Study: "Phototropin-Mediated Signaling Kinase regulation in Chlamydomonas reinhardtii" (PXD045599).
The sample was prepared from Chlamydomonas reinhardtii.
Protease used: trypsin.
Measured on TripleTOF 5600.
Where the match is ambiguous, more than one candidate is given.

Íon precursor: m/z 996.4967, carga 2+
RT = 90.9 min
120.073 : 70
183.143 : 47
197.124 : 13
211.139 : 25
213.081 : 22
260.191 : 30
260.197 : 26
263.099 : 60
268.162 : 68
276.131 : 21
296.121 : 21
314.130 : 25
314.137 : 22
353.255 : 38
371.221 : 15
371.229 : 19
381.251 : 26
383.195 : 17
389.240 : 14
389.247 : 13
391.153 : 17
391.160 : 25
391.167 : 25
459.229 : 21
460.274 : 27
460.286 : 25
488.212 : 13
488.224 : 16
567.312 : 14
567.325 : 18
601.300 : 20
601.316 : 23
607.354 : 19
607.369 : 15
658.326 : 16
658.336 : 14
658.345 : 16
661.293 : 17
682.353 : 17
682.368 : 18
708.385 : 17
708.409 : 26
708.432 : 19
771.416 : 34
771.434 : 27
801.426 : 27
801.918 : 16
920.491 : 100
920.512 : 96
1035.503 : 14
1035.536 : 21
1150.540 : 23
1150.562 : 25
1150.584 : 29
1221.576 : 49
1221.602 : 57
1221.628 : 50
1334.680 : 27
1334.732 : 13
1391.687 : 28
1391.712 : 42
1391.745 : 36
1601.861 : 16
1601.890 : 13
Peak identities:
260.197	y2
276.131	b3
314.137	internal PDT
371.229	y3-18
381.251	internal PLGL
383.195	internal DPLG
389.240	y3
391.160	b4
460.274	y4
488.212	b5
567.312	internal PLGLAD
601.300	b6
607.354	y5
658.326	b7
708.385	y6
771.416	b8
1035.503	y9
1150.540	y10
1221.576	y11
1391.687	y13
Candidate: GAFDPLGLADDPDTFAELK
Estimated confidence: confident
PTMs: none
Bonds covered: 13 of 18
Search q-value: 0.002
Precursor neutral mass: 1990.979 Da